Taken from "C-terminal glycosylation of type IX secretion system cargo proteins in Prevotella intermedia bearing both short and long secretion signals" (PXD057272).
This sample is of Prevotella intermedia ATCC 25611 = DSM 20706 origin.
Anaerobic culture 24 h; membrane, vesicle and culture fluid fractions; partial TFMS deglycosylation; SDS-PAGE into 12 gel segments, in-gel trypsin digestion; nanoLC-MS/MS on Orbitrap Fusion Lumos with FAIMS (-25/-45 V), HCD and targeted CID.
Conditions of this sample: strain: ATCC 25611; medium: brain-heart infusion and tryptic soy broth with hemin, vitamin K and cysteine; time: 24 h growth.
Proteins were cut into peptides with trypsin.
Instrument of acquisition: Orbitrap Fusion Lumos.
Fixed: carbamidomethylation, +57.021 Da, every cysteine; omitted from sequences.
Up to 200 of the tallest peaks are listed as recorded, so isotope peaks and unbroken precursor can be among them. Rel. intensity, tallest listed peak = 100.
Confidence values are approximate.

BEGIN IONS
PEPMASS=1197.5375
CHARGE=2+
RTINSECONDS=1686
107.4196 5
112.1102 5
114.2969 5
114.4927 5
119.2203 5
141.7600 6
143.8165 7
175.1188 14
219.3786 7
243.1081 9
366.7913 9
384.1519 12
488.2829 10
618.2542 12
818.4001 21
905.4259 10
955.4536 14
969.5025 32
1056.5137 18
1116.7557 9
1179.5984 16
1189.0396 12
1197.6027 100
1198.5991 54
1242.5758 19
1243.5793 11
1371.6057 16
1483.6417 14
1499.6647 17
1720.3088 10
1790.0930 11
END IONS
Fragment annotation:
y1 +R	175.1188
y4 +ALE	488.2829
y7 +SNE	818.4001
y8 +H	955.4536
y9 +T	1056.5137
y11 +GE	1242.5758
y12 +E	1371.6057
y13 +Q	1499.6647
b2 +QN	243.1081
b4-NH3	384.1519
b6-NH3	618.2542
precursor-NH3(2+)	1189.0396
y11 iso1	1243.5793
Sequences that fit:
* QNSAAYM(ox)LQEGETHSNEALER (highly likely)
Modified residues: oxidation on M7
Calculated monoisotopic mass: 2393.0554 Da
Precursor error: +2.1 ppm
Cleavages seen: 9 of 20